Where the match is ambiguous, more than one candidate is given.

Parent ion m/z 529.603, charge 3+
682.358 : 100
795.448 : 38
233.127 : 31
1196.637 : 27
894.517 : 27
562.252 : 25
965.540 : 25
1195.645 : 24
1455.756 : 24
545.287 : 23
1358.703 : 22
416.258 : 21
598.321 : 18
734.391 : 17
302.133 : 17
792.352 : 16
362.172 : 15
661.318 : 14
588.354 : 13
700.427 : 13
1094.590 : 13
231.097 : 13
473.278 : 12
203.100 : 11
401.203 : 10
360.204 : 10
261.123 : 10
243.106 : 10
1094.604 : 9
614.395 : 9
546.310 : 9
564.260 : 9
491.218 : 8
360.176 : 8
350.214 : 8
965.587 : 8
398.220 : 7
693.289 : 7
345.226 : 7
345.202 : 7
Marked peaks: 682.36 y5, 795.45 y6, 233.13 int. PY-CO, 894.52 y7, 562.25 int. PYTEA, 965.54 y8, 1195.65 y10, 1455.76 y12, 1358.70 y11, 416.26 y3, 598.32 y10++, 302.13 int. TEA, 792.35 b7, 362.17 int. PYT, 661.32 int. PYTEAV, 1094.59 y9, 231.10 int. TE, 203.10 int. TE-CO, 401.20 int. TEAV, 261.12 int. PY, 350.21 int. VIH, 398.22 y6++, 693.29 b6
Shortlist:
1. MPYTEAVIHEIQR, probability 99%
PTMs: none
Matched intensity: 71%
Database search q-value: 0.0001
Measured neutral mass: 1585.787 Da
Stretches of unproven order: H9-E10, I11-R13

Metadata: The specimen is from Rattus norvegicus. Sample details: strain: Sprague-Dawley; material: liver tissue. Peptides were produced with trypsin as the protease. Measurements were performed with impact II as the instrument.